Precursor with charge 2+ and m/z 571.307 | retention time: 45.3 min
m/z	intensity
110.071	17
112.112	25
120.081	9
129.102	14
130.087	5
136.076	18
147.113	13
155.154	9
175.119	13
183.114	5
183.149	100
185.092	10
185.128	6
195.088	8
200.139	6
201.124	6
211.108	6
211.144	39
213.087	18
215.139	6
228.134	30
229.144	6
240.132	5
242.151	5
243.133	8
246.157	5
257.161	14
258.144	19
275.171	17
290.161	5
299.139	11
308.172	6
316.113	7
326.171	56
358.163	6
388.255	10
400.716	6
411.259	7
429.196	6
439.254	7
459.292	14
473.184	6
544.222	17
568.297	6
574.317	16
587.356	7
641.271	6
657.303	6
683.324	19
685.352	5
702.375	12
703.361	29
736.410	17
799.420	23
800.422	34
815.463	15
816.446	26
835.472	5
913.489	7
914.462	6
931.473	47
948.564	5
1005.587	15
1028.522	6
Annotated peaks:
a1	112.11
y1-18	129.10
y1-17	130.09
y1	147.11
a2	183.15
internal AL	185.13
b2	211.14
internal LE-28	215.14
internal LQ	242.15
internal LE	243.13
y2-18	257.16
y2-17	258.14
y2	275.17
internal EDA	316.11
b3	326.17
internal DLE	358.16
y3	388.26
a4	411.26
internal ADLE	429.20
b4	439.25
y4	459.29
b5	568.30
y5	574.32
b6	683.32
y6-18	685.35
y6	703.36
y7-17	799.42
y7	816.45
y8	931.47
Best candidate: [+26.0157]-LADLEDALQK
Match confidence: 0.75
Precursor neutral mass: 1140.599 Da

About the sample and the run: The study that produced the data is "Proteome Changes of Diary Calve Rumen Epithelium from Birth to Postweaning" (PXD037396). Species sampled: Bos taurus. Conditions of this sample: strain: Holstein; material: rumen epithelium. The digest was prepared with trypsin. MS/MS on Q Exactive HF, fragmentation by HCD.